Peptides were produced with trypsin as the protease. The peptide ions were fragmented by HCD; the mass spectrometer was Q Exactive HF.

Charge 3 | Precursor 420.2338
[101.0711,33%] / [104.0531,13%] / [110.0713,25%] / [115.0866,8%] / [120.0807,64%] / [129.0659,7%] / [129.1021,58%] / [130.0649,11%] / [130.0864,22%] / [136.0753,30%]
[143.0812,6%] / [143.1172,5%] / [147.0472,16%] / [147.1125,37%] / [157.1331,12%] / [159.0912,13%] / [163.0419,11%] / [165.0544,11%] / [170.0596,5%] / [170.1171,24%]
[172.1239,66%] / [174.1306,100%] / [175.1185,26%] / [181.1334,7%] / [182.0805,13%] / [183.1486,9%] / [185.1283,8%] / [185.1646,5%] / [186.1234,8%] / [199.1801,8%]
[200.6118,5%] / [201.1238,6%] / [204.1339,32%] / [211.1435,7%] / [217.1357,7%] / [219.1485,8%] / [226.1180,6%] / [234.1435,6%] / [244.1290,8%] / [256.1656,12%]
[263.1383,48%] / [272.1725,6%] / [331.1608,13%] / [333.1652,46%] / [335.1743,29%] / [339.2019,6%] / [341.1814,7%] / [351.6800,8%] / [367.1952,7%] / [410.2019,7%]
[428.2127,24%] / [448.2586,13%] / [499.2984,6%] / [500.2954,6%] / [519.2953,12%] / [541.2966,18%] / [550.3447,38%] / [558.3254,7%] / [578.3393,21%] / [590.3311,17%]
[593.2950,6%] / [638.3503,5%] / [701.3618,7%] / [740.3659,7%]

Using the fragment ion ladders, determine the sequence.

The neutral mass calculated from the precursor m/z 420.2338 and charge 3+ is 1257.680 Da.

The y-ion series, read from the C-terminus, with a start of 19.018 (water plus a proton):
y1 147.1125: +128.0947 = K
y2 204.1339: +57.0214 = G
y3 335.1743: +131.0404 = M
y4 448.2586: +113.0843 = L/I
y5 519.2953: +71.0367 = A
y6 590.3311: +71.0358 = A
From the final y ion to the whole peptide (MH+): 668.36 = a gap, not read here

b ladder as read from the N-terminus, with a proton (1.007) as the base:
b2 244.1290: +243.1217 = a gap that could be D + K, or R + S
b3 331.1608: +87.0318 = S
b4 428.2127: +97.0519 = P
b5 541.2966: +113.0839 = L/I

Across the two ladders, b 541.2966 to the complement of y 590.3311: 128.07 = Q

The steps fix [243.1217]SPLQAALMGK, where a mass stands for residues that they leave open. L is written for L/I.

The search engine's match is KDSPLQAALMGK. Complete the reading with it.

KD weighs 243.122, for the gap of 243.1217.
Total: 1257.675 Da calculated, 1257.680 Da from the precursor.

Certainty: near certain
Labelled peaks:
ion	m/z
immonium Q	101.0711
immonium M	104.0531
y1-H2O	129.1021
y1-NH3	130.0864
y1	147.1125
y2-H2O	186.1234
y2	204.1339
b2-H2O	226.1180
b2	244.1290
AAL internal	256.1656
b3	331.1608
y3	335.1743
PLQ internal	339.2019
b4-H2O	410.2019
b4	428.2127
y4	448.2586
y5	519.2953
b5	541.2966
y6	590.3311
y7-NH3	701.3618